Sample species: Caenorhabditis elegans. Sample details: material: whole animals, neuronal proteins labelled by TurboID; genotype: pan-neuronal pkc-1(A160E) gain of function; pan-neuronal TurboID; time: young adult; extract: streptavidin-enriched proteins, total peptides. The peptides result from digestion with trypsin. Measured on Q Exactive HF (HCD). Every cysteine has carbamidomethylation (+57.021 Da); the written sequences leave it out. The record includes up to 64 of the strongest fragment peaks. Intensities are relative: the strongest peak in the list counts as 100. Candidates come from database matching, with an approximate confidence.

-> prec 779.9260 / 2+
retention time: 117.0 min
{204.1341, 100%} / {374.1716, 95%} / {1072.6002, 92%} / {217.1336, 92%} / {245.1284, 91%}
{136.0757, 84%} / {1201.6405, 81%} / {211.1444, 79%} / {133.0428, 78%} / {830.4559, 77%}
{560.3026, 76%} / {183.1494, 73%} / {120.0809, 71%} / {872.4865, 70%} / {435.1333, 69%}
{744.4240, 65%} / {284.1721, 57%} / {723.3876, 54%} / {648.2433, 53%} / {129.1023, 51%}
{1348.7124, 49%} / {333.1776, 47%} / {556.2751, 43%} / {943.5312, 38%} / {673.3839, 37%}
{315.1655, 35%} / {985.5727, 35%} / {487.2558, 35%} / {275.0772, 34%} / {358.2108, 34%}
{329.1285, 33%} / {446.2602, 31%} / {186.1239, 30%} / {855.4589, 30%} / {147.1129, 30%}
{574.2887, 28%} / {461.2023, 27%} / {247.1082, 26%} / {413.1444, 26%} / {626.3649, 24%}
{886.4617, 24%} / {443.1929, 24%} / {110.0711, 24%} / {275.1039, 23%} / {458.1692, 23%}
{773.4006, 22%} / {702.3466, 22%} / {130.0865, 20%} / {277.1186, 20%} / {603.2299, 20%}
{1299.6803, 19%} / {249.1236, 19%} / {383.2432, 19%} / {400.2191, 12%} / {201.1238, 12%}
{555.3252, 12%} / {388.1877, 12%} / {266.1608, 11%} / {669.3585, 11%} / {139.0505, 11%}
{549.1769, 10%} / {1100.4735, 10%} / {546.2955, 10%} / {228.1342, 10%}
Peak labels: 147.1129: y1 +K | 204.1341: y2 +G | 333.1776: y3 +E | 446.2602: y4 +L | 560.3026: y5 +N | 673.3839: y6 +I | 744.4240: y7 +A | 872.4865: y8 +Q | 985.5727: y9 +I | 1072.6002: y10 +S | 1201.6405: y11 +E | 1348.7124: y12 +F | 723.3876: y13(2+) +P | 211.1444: b2 +LP | 358.2108: b3 +F | 487.2558: b4 +E | 574.2887: b5 +S | 886.4617: b8 +IQA | 129.1023: y1-H2O | 130.0865: y1-NH3 | 186.1239: y2-H2O | 315.1655: y3-H2O | 855.4589: y8-NH3 | 556.2751: b5-H2O | 669.3585: b6-H2O | 183.1494: a2 | 546.2955: a5 | 201.1238: internal-SI | 217.1336: internal-PF-CO | 228.1342: internal-IN | 245.1284: internal-PF | 249.1236: internal-FE-CO | 277.1186: internal-FE | 374.1716: internal-PFE | 400.2191: internal-SIQA | 461.2023: internal-PFES | 702.3466: internal-PFESIQ | 120.0809: F immonium
Best match: LPFESIQAINLEGK
Reliability: near certain
PTMs: none
Molecular formula: C71H115N17O22
Matched intensity: 68%
Backbone bonds with an ion: 13 of 13
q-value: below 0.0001
Protein's organism: Caenorhabditis elegans
Neutral mass: 1557.837 Da